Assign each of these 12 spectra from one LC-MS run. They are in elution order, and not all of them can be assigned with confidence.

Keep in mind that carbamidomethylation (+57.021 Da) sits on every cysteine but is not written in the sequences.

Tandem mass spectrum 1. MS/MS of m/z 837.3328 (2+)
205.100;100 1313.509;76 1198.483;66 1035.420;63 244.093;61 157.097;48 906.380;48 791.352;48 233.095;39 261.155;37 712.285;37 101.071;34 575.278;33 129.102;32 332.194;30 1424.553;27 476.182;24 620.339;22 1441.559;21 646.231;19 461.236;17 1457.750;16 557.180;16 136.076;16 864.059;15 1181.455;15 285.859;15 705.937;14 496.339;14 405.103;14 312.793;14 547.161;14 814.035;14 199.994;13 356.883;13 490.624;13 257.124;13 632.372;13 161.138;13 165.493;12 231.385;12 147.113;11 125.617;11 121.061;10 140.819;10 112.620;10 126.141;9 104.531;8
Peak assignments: y_1 (147.113); y_2 (261.155); y_3 (332.194); y_4 (461.236); y_5 (575.278); y_7 (791.352); y_8 (906.380); y_9 (1035.420); y_10 (1198.483); y_11 (1313.509); y_12 (1441.559); b_2 (233.095); b_4 (476.182); y_1-H2O (129.102); y_10-NH3 (1181.455); y_12-NH3 (1424.553); y_12-H2O^2 (712.285); a_2 (205.100); internal-QD (244.093); imm(Q) (101.071); imm(Y) (136.076)
Top hit: TMQDYEDSENEANK
Assignment confidence: almost certain, 99%
Formula: C66H100N18O31S; Share of listed intensity explained: 68%; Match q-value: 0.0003; Residues the ladder does not order: T1-M2, S8-E9

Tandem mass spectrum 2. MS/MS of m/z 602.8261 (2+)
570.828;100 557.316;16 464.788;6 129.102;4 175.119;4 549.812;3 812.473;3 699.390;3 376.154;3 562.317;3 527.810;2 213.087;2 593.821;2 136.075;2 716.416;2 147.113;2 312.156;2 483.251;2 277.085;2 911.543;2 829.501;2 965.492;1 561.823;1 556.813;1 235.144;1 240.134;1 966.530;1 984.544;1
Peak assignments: y_1 (175.119); y_6 (716.416); y_7 (829.501); y_8^2 (464.788); b_2 (277.085); b_3 (376.154); y_6-NH3 (699.390); y_7-NH3 (812.473); y_8-NH3 (911.543); b_2-CH4SO (213.087); b_3-CH4SO (312.156); prec-CH4SO^2 (570.828); prec-H2O^2 (593.821)
Top hit: M[+15.9949]EVINTIGRR
Assignment confidence: highly likely, 90%
Formula: C49H89N17O16S; Share of listed intensity explained: 75%; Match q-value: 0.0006; Residues the ladder does not order: M1-E2, N5-R9

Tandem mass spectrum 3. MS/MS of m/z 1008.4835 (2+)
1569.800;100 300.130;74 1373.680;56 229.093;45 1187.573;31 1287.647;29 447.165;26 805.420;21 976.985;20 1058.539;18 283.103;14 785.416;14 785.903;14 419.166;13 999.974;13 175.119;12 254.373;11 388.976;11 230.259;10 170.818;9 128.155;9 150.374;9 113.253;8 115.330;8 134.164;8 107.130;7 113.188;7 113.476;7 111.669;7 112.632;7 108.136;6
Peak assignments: y_1 (175.119); y_9 (1058.539); y_10 (1187.573); y_12 (1373.680); y_14 (1569.800); b_2 (229.093); b_3 (300.130); b_4 (447.165); b_3-NH3 (283.103); prec-NH3^2 (999.974)
Top hit: NNAM[+15.9949]PVSVETAQHTTIMR
Assignment confidence: highly likely, 90%
Formula: C82H138N26O29S2; Share of listed intensity explained: 62%; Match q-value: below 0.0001; Residues the ladder does not order: P5-V6, S7-V8, T10-M17

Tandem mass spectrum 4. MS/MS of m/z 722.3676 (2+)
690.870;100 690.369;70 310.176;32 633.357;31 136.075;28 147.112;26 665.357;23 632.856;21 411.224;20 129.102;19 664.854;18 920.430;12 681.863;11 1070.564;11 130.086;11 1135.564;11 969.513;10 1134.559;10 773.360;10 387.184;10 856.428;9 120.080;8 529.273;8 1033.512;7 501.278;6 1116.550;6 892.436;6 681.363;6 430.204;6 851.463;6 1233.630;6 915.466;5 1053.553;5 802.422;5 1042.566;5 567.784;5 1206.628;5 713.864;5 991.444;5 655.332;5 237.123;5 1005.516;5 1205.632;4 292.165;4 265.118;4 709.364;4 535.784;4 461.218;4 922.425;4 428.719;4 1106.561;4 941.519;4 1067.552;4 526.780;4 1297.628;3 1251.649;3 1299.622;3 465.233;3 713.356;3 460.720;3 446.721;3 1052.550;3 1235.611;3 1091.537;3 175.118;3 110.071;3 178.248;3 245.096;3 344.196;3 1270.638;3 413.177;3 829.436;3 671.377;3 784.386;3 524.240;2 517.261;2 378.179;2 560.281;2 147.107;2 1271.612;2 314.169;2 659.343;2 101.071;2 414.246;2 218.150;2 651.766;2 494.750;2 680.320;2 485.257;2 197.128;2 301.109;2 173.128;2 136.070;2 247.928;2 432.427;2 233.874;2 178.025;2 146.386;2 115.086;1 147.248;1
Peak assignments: y_1 (147.112); y_2 (310.176); y_3 (411.224); y_5 (671.377); y_7 (915.466); y_11^2 (664.854); b_4 (430.204); b_5 (529.273); b_7 (773.360); b_7^2 (387.184); b_8 (920.430); b_8^2 (460.720); b_9 (1033.512); b_9^2 (517.261); b_10 (1134.559); b_10^2 (567.784); b_11 (1297.628); y_1-H2O (129.102); y_1-NH3 (130.086); y_2-H2O (292.165); y_7-CH4SO (851.463); y_11-CH4SO^2 (632.856); b_4-NH3 (413.177); b_7-CH4SO (709.364); b_7-H2O^2 (378.179); b_8-CH4SO (856.428); b_9-CH4SO (969.513); b_10-CH4SO (1070.564); b_10-H2O (1116.550); b_11-CH4SO (1233.630); a_5 (501.278); a_8 (892.436); a_9 (1005.516); a_10 (1106.561); prec-CH4SO^2 (690.369); prec-H2O^2 (713.356); internal-GTRV (414.246); imm(F) (120.080); imm(Y) (136.075); y_11-CH4SO^2 isotope (633.357); y_11^2 isotope (665.357); prec-CH4SO^2 isotope (690.870); prec-H2O^2 isotope (713.864); b_10 isotope (1135.564)
Top hit: DGTRVPM[+15.9949]FLTYK
Assignment confidence: almost certain, 99%
Formula: C65H102N16O19S; Share of listed intensity explained: 77%; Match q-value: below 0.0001; Residues the ladder does not order: G2-R4, P6-M7

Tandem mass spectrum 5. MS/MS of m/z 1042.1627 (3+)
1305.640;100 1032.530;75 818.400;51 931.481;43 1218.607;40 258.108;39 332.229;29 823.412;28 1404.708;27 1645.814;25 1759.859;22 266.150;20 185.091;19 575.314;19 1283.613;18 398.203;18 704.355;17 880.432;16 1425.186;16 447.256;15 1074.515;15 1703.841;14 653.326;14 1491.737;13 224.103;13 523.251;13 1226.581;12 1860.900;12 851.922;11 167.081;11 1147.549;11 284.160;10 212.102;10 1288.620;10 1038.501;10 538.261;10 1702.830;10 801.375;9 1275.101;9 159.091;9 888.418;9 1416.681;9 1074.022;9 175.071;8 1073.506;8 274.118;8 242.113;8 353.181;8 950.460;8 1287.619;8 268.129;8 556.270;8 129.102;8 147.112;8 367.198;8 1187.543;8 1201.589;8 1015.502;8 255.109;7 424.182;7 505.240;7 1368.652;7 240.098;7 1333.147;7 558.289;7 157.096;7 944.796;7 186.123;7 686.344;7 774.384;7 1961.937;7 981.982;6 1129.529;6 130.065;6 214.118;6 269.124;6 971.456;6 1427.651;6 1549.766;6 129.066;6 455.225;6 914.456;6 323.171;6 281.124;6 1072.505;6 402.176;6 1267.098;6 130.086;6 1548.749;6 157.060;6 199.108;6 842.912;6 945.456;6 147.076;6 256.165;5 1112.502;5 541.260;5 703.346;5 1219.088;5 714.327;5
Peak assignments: y_1 (147.112); y_19 (1961.937); y_20^2 (1038.501); y_21^2 (1074.022); y_22^2 (1147.549); y_24^2 (1226.581); y_25^2 (1283.613); y_26^2 (1333.147); y_28^2 (1425.186); y_28^3 (950.460); b_2 (175.071); y_1-H2O (129.102); y_1-NH3 (130.086); y_25-NH3^2 (1275.101); y_28-NH3^2 (1416.681); b_2-H2O (157.060); b_3-H2O (258.108); b_6-H2O (541.260); a_2 (147.076); imm(W) (159.091); y_21^2 isotope (1074.515)
Top hit: SSTPSVNGTFANATGGPGSVSWTLNEQDSKK
Assignment confidence: highly likely, 90%
Formula: C132H206N38O50; Share of listed intensity explained: 18%; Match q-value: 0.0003; Residues the ladder does not order: P4-S5, G8-T9, A13-K30

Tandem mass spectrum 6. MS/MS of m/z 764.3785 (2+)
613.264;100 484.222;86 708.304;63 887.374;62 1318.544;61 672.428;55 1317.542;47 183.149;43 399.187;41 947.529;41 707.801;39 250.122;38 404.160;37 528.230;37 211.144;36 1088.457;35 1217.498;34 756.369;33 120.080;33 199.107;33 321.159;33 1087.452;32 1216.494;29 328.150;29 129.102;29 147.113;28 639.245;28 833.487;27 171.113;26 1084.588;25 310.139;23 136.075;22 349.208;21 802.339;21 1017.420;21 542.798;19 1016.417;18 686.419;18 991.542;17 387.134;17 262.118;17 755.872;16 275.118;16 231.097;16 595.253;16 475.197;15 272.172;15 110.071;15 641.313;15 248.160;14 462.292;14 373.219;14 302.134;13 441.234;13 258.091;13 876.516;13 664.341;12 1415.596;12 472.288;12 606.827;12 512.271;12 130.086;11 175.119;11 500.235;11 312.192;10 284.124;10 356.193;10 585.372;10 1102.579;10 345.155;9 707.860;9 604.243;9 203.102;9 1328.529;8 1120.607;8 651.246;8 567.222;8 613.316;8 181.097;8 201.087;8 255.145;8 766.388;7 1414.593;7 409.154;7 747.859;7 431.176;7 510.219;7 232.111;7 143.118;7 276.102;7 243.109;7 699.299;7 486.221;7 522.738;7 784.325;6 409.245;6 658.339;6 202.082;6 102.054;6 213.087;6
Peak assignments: y_1 (147.113); y_2 (248.160); y_3 (349.208); y_4 (462.292); y_6 (672.428); y_8 (876.516); y_9 (991.542); b_2 (262.118); b_3 (409.154); y_1-H2O (129.102); y_1-NH3 (130.086); y_10-NH3 (1102.579); b_3-CH4SO (345.155); prec-NH3^2 (755.872); imm(F) (120.080)
Top hit: FNM[+15.9949]QDGFPLLTTK
Assignment confidence: highly likely, 90%
Formula: C69H106N16O21S; Share of listed intensity explained: 14%; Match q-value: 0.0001; Residues the ladder does not order: F1-N2, G6-F7, P8-L9

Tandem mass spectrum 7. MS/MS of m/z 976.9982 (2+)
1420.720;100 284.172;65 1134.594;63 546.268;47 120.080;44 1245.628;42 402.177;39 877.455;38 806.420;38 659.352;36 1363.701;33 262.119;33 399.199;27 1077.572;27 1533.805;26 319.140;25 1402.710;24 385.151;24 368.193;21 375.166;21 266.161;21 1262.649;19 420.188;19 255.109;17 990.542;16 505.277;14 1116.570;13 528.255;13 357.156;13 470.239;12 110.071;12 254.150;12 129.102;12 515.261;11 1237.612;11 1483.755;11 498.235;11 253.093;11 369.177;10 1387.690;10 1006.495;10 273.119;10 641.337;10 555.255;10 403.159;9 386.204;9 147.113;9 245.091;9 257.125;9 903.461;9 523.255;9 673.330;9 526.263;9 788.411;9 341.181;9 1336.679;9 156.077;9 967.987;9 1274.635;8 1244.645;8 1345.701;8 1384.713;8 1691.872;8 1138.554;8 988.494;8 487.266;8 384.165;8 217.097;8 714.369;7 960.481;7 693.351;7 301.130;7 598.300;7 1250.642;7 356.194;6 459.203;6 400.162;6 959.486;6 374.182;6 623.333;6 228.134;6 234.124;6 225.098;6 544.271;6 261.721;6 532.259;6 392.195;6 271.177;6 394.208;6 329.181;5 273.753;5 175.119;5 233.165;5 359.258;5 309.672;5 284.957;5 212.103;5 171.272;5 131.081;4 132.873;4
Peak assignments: y_1 (147.113); y_2 (284.172); y_3 (399.199); y_4 (546.268); y_5 (659.352); y_6 (806.420); y_7 (877.455); y_8 (990.542); y_9 (1077.572); y_10 (1134.594); y_11 (1262.649); y_12 (1363.701); y_13 (1420.720); y_14 (1533.805); y_16 (1691.872); y_17^2 (903.461); b_2 (262.119); b_3 (319.140); b_4 (420.188); y_1-H2O (129.102); y_2-H2O (266.161); y_4-H2O (528.255); y_5-H2O (641.337); y_6-H2O (788.411); y_11-H2O (1244.645); y_11-NH3 (1245.628); y_12-H2O (1345.701); y_13-H2O (1402.710); b_2-NH3 (245.091); b_3-H2O (301.130); b_4-H2O (402.177); b_4-NH3 (403.159); b_5-H2O (515.261); b_7-H2O (673.330); a_2 (234.124); a_4 (392.195); prec-H2O^2 (967.987); internal-DH-CO (225.098); internal-DH (253.093); internal-NGT-H2O (255.109); internal-NGT (273.119); internal-GTLG (329.181); internal-NGTL (386.204); internal-FDH (400.162); internal-FLFD (523.255); imm(H) (110.071); imm(F) (120.080)
Top hit: FNGTLGTQGSLAFLFDHK
Assignment confidence: almost certain, 99%
Formula: C90H133N23O26; Share of listed intensity explained: 69%; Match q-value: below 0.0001; Residues the ladder does not order: none

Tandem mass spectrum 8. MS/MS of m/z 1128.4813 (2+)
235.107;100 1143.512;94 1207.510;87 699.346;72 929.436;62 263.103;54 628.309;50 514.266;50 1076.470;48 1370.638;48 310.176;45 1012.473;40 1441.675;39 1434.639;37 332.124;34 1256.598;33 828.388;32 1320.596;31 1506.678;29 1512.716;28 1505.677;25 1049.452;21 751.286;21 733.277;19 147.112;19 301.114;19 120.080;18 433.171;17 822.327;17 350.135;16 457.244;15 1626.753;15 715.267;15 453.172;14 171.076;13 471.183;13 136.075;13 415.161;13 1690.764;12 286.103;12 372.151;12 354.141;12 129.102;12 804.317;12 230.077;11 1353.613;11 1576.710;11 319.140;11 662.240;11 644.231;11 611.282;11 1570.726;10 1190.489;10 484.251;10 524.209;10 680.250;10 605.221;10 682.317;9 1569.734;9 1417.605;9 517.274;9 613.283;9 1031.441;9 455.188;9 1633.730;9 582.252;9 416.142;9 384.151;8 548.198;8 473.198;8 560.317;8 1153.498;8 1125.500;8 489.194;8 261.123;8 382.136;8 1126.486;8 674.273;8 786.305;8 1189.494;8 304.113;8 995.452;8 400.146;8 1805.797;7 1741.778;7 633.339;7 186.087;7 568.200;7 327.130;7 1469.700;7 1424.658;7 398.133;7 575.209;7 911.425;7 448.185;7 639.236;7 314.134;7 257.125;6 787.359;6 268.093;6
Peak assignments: y_1 (147.112); y_2 (310.176); y_3 (457.244); y_4 (514.266); y_5 (628.309); y_6 (699.346); y_7 (828.388); y_8 (929.436); y_9 (1076.470); y_10 (1207.510); y_11 (1320.596); y_12 (1434.639); y_13 (1505.677); y_14 (1576.710); y_15 (1633.730); y_16 (1690.764); y_17 (1805.797); b_2 (263.103); b_3 (350.135); b_7 (680.250); b_8 (751.286); b_9 (822.327); b_11 (1049.452); y_1-H2O (129.102); y_5-NH3 (611.282); y_6-NH3 (682.317); y_8-H2O (911.425); y_9-CH4SO (1012.473); y_10-CH4SO (1143.512); y_10-H2O (1189.494); y_10-NH3 (1190.489); y_11-CH4SO (1256.598); y_12-CH4SO (1370.638); y_12-NH3 (1417.605); y_13-CH4SO (1441.675); y_14-CH4SO (1512.716); y_15-CH4SO (1569.734); y_16-CH4SO (1626.753); y_17-CH4SO (1741.778); b_3-H2O (332.124); b_4-H2O (433.171); b_5-H2O (548.198); b_6-H2O (605.221); b_7-H2O (662.240); b_8-H2O (733.277); b_9-H2O (804.317); b_11-H2O (1031.441); a_2 (235.107); internal-AN (186.087); internal-DGG (230.077); internal-AAN (257.125); internal-STD-H2O (286.103); internal-DGGA (301.114); internal-STD (304.113); internal-NGF (319.140); internal-EANG (372.151); imm(F) (120.080); imm(Y) (136.075); y_13 isotope (1506.678); y_15-CH4SO isotope (1570.726)
Top hit: DFSTDGGAANIMM[+15.9949]TEANGFYK
Assignment confidence: almost certain, 98%
Formula: C96H142N24O35S2; Share of listed intensity explained: 81%; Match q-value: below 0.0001; Residues the ladder does not order: D1-F2

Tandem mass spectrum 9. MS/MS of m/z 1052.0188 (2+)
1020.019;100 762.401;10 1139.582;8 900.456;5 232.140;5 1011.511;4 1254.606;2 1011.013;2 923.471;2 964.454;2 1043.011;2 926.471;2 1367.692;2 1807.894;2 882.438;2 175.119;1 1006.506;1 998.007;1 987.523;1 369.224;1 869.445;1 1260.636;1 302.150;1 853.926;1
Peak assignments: y_1 (175.119); y_2 (232.140); y_8 (926.471); y_10 (1139.582); y_11 (1254.606); y_12 (1367.692); y_13^2 (762.401); y_15^2 (869.445); b_8 (964.454); b_3-CH4SO (302.150); b_8-CH4SO (900.456); b_11-CH4SO (1260.636); b_16-CH4SO (1807.894); prec-CH4SO^2 (1020.019); prec-H2O^2 (1043.011)
Top hit: AFM[+15.9949]VDRIDNVFFATVEGR
Assignment confidence: highly likely, 90%
Formula: C94H143N25O28S; Share of listed intensity explained: 90%; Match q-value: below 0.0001; Residues the ladder does not order: A1-M3, V4-D5, N9-V10, F11-E16

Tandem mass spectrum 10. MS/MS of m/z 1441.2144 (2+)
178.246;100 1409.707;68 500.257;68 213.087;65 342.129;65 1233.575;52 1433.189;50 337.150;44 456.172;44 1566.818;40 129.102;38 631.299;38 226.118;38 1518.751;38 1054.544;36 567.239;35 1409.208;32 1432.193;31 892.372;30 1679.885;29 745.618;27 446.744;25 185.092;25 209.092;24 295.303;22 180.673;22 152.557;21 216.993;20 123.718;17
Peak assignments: y_4 (500.257); y_5 (631.299); y_7 (892.372); y_10 (1233.575); y_9-CH4SO (1054.544); y_15-CH4SO (1679.885); prec-CH4SO^2 (1409.208); prec-H2O^2 (1432.193); prec-CH4SO^2 isotope (1409.707)
Top hit: DAENKPVEGTPILGQVDILNM[+15.9949]MPNNR
Assignment confidence: about even, 55%
Alternatives: DAENKPVEGTPILGQVDILNMM[+15.9949]PNNR (less likely, 5%)

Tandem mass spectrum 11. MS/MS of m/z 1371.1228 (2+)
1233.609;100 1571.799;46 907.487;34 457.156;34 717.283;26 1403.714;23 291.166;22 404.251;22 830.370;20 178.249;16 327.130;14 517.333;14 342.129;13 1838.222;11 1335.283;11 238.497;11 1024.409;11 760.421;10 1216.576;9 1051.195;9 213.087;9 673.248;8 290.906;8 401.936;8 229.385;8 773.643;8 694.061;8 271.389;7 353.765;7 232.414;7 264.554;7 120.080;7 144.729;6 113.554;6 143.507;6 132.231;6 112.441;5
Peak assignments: y_3 (291.166); y_4 (404.251); y_5 (517.333); y_8 (760.421); y_9 (907.487); y_12 (1233.609); y_14 (1403.714); y_16 (1571.799); y_12-NH3 (1216.576); internal-PD (213.087); internal-NPD (327.130); internal-PDE (342.129); internal-PDED (457.156); imm(F) (120.080)
Top hit: FANPDEDSFM[+15.9949]PAGLPNDFGGEIIGSK
Assignment confidence: highly likely, 90%
Formula: C121H177N29O42S; Share of listed intensity explained: 62%; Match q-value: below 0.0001; Residues the ladder does not order: F1-M10, P11-A12, G13-L14, P15-D17, G19-E21, G24-K26

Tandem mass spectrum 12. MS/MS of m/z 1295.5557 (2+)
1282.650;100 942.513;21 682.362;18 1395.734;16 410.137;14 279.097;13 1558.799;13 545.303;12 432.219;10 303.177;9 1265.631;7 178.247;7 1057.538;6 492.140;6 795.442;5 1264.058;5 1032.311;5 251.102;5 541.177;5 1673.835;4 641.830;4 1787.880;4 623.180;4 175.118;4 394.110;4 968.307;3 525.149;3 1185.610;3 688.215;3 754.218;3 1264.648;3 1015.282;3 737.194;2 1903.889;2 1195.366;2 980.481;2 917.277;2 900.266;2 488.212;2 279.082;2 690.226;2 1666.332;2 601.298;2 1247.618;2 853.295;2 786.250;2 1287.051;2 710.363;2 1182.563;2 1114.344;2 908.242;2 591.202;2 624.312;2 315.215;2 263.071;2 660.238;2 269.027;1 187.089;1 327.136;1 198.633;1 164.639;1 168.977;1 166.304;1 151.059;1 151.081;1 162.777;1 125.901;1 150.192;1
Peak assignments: y_1 (175.118); y_2 (303.177); y_3 (432.219); y_4 (545.303); y_5 (682.362); y_6 (795.442); y_7 (942.513); y_8 (1057.538); y_10 (1282.650); y_10^2 (641.830); y_11 (1395.734); y_12 (1558.799); y_13 (1673.835); y_14 (1787.880); b_2 (279.097); b_3 (410.137); b_4 (541.177); b_5 (688.215); b_7 (917.277); b_8 (1032.311); b_9 (1195.366); y_10-H2O (1264.648); y_10-NH3 (1265.631); b_8-CH4SO (968.307); b_8-NH3 (1015.282); a_2 (251.102); prec-NH3^2 (1287.051); internal-M[+15.9949]D (263.071); internal-MM[+15.9949] (279.082); internal-MM[+15.9949]D (394.110); internal-PQDF (488.212); internal-M[+15.9949]DND (492.140); internal-MMM[+15.9949]D (525.149); internal-PQDFL (601.298)
Top hit: DYMMM[+15.9949]DNDYLPQDFLHLEQR
Assignment confidence: highly likely, 95%
Formula: C112H164N28O37S3; Share of listed intensity explained: 82%; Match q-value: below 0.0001; Residues the ladder does not order: D1-Y2, P11-Q12

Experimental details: The specimen is from Prevotella intermedia ATCC 25611 = DSM 20706. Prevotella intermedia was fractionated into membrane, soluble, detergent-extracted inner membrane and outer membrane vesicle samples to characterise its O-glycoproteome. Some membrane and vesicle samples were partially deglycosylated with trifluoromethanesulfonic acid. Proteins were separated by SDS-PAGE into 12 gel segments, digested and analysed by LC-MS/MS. Digestion protease: trypsin. Which instrument? Orbitrap Fusion Lumos.